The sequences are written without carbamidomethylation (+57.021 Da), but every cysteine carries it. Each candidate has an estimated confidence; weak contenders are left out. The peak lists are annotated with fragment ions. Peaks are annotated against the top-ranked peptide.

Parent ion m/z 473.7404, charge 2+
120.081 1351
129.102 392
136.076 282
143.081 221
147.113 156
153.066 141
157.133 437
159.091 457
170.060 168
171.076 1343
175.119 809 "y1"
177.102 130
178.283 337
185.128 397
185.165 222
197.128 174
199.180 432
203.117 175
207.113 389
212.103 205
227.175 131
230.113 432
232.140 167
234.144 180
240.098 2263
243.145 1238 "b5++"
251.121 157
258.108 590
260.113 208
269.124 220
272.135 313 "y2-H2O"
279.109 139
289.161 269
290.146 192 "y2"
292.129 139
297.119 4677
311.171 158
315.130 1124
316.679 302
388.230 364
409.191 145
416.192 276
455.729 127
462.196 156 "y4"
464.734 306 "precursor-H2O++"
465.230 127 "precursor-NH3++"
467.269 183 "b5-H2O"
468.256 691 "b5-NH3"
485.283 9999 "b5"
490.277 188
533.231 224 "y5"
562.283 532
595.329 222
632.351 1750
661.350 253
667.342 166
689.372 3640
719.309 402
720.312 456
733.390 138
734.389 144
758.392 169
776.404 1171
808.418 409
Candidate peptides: {"RGVTADGDR": "30%"}
Measured neutral mass: 945.466 Da

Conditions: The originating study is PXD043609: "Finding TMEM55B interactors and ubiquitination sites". The sample was obtained from Homo sapiens. Conditions of this sample: strain: U2OS; material: cells; genotype: overexpression of TMEM55B-GFP; extract: GFP immunoprecipitation, gel bands. The digest was prepared with trypsin. Spectra were acquired by HCD fragmentation; the instrument was Orbitrap Fusion Lumos.